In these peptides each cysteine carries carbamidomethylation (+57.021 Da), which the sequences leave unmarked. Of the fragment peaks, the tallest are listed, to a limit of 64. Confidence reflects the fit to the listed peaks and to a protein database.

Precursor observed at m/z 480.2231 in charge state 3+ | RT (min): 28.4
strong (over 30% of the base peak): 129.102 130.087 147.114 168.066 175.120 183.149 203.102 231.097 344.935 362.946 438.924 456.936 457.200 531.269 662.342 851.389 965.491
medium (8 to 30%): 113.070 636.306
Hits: {"TEM(ox)PISQDMKDK": "good"}
Modified residues: oxidation on M3; Calculated mass: 1437.6480 Da; Mass error: -0.3 ppm; Explained intensity: 46%; Backbone bonds with an ion: 5 of 11; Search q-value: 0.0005; Organism: Bacillus atrophaeus; Precursor neutral mass: 1437.647 Da; Order not shown by the fragments: T1-E2, P4-I5, S6-Q7, D8-D11
Marked peaks: 129.102: y1-H2O, 130.087: y1-NH3, 147.114: y1, 203.102: a2, 231.097: b2, 531.269: y9^2+, 636.306: y5, 851.389: y7

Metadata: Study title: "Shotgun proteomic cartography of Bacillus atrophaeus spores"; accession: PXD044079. Origin (species): Bacillus atrophaeus ATCC 9372. Experimental condition: strain: ATCC 9372; material: spores; extract: SDS-PAGE single band, trypsin digest. enzyme=trypsin. The peptides were measured on Q Exactive HF.